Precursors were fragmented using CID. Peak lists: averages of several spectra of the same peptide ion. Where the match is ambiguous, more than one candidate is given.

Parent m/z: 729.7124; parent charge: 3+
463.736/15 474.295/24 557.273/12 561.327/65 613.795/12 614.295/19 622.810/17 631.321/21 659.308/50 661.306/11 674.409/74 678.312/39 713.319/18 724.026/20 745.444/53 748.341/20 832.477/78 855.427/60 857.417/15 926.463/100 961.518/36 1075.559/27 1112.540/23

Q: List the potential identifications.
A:
* RLEMEPVAWNESALSSVLR, near certain

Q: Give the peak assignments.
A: 463.736 (b8++) | 474.295 (y4) | 561.327 (y5) | 613.795 (b10++) | 622.810 (y11-NH3++) | 631.321 (y11++) | 659.308 (b5) | 674.409 (y6) | 678.312 (b11++) | 713.319 (b12-NH3++) | 724.026 (precursor-NH3+++) | 745.444 (y7) | 748.341 (b13-H2O++) | 832.477 (y8) | 855.427 (b7) | 926.463 (b8) | 961.518 (y9) | 1075.559 (y10) | 1112.540 (b9)

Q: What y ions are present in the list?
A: y4, y5, y6, y7, y8, y9, y10 and y11.

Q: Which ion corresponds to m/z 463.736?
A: Ion: b8++. m/z: 463.736. Corresponds to the first 8 residues (RLEMEPVA), charge 2+.